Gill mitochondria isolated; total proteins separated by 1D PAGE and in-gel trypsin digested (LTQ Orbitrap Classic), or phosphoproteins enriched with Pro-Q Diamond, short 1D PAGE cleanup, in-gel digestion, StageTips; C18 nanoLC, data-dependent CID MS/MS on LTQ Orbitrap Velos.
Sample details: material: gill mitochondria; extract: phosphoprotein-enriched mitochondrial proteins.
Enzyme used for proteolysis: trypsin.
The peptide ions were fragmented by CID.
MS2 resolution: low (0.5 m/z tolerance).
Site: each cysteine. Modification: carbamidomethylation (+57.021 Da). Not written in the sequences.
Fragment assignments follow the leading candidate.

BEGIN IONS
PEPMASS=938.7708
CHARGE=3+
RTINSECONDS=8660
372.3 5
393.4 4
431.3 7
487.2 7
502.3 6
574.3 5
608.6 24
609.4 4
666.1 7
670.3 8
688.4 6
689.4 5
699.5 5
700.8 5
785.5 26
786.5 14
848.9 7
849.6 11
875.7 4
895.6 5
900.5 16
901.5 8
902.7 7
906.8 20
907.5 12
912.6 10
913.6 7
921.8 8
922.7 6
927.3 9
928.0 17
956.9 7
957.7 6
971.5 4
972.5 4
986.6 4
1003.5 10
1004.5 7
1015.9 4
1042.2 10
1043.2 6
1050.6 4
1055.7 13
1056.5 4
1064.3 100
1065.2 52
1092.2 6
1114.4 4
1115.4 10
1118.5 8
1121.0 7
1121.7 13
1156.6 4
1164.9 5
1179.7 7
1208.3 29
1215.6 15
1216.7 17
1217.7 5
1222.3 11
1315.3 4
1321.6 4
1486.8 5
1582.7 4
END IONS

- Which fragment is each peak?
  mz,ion
372.3,b3
487.2,b4
502.3,y4
574.3,b5
608.6,y11^2 or b11^2
700.8,y13^2
785.5,y7
786.5,y7 iso1
900.5,y8
901.5,y8 iso1
906.8,y17^2
971.5,y9
1003.5,b9
1004.5,b9 iso1
1064.3,y20^2 or b20^2
1118.5,b10 or y10
1164.9,y22^2
1215.6,y11
1222.3,y23^2

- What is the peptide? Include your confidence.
  [+42.0106]-SEIDSNPFADPQAANPFADPSVQQAR - 99%

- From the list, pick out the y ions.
  y4, y7, y8, y9, y11, y13, y17, y22 and y23.

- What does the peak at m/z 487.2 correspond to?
  Identity of m/z 487.2: b4 - the first 4 residues (SEID), charge 1+.

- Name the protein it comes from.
  Secretory carrier-associated membrane protein (CGI_10019241, K1QR61), residues 2 to 27.

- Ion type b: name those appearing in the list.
  b3, b4, b5 and b9.